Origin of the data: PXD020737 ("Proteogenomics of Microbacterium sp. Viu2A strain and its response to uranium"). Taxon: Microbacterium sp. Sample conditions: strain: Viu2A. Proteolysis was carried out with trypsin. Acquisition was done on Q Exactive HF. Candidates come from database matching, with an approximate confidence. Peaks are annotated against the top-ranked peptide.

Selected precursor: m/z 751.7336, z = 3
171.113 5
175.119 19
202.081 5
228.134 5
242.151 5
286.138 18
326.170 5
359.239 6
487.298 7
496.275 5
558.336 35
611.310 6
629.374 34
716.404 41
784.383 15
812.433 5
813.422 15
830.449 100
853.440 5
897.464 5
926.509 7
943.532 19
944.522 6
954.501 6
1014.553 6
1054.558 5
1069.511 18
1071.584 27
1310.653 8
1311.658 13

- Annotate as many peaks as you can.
  175.119 [y1 +R], 359.239 [y3 +LA], 487.298 [y4 +Q], 558.336 [y5 +A], 629.374 [y6 +A], 716.404 [y7 +S], 830.449 [y8 +N], 943.532 [y9 +I], 1014.553 [y10 +A], 1071.584 [y11 +G], 171.113 [b2 +LG], 286.138 [b3 +D], 496.275 [b5 +PL], 611.310 [b6 +D], 853.440 [b8 +KN], 954.501 [b9 +T], 1069.511 [b10 +D], 1310.653 [b13 +IGA], 812.433 [y8-H2O], 813.422 [y8-NH3], 926.509 [y9-NH3], 1054.558 [y11-NH3], 202.081 [internal NS], 228.134 [internal IN], 242.151 [internal QL], 326.170 [internal DPL]

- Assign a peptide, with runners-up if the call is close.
  LGDPLDKNTDIGAINSAAQLAR
Reliability: 99%
Next best: none close